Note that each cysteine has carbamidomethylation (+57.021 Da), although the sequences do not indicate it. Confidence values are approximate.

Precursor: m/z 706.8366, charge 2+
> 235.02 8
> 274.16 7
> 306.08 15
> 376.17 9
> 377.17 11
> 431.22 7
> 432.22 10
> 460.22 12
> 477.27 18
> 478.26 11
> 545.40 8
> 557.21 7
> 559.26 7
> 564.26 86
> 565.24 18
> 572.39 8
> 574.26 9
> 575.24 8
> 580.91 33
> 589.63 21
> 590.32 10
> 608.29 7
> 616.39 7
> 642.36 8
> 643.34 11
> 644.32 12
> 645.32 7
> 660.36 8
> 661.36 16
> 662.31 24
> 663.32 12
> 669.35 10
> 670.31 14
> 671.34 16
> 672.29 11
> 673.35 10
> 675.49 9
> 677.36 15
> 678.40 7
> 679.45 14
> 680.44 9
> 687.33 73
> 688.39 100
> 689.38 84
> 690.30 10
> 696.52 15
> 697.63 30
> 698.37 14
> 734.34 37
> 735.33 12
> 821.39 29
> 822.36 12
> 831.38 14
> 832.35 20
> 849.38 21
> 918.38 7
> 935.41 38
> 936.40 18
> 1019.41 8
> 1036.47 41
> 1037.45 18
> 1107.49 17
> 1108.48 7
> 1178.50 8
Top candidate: YAAATNSGISTNSR 99%
Calculated monoisotopic mass: 1411.6692 Da; Matched intensity: 50%; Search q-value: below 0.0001; Order not fixed by the main ion series: Y1-A2, N12-R14
Annotation:
> 235.02 8 "b2"
> 274.16 7 "n/a"
> 306.08 15 "b3"
> 376.17 9 "y3"
> 377.17 11 "b4"
> 431.22 7 "n/a"
> 432.22 10 "n/a"
> 460.22 12 "b5-H2O or y4-NH3"
> 477.27 18 "y4"
> 478.26 11 "n/a"
> 545.40 8 "y11-H2O^2"
> 557.21 7 "n/a"
> 559.26 7 "n/a"
> 564.26 86 "y5"
> 565.24 18 "y5+i"
> 572.39 8 "n/a"
> 574.26 9 "b6-H2O"
> 575.24 8 "n/a"
> 580.91 33 "y12-H2O^2"
> 589.63 21 "n/a"
> 590.32 10 "n/a"
> 608.29 7 "n/a"
> 616.39 7 "y13-H2O^2"
> 642.36 8 "n/a"
> 643.34 11 "n/a"
> 644.32 12 "n/a"
> 645.32 7 "n/a"
> 660.36 8 "y6-NH3"
> 661.36 16 "n/a"
> 662.31 24 "b7-NH3"
> 663.32 12 "b7-NH3+i"
> 669.35 10 "n/a"
> 670.31 14 "n/a"
> 671.34 16 "n/a"
> 672.29 11 "n/a"
> 673.35 10 "n/a"
> 675.49 9 "n/a"
> 677.36 15 "y6"
> 678.40 7 "y6+i"
> 679.45 14 "n/a"
> 680.44 9 "n/a"
> 687.33 73 "n/a"
> 688.39 100 "n/a"
> 689.38 84 "n/a"
> 690.30 10 "n/a"
> 696.52 15 "n/a"
> 697.63 30 "parent-H2O^2"
> 698.37 14 "n/a"
> 734.34 37 "y7"
> 735.33 12 "y7+i"
> 821.39 29 "y8"
> 822.36 12 "y8+i"
> 831.38 14 "b9-H2O"
> 832.35 20 "b9-NH3"
> 849.38 21 "b9"
> 918.38 7 "n/a"
> 935.41 38 "y9"
> 936.40 18 "n/a"
> 1019.41 8 "b11-H2O or y10-NH3"
> 1036.47 41 "y10"
> 1037.45 18 "n/a"
> 1107.49 17 "y11"
> 1108.48 7 "y11+i"
> 1178.50 8 "y12"

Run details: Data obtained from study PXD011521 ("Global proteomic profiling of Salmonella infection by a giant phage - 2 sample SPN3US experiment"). Digest: trypsin. Acquisition was done on LTQ Orbitrap Velos. MS2 resolution: low (0.5 m/z tolerance).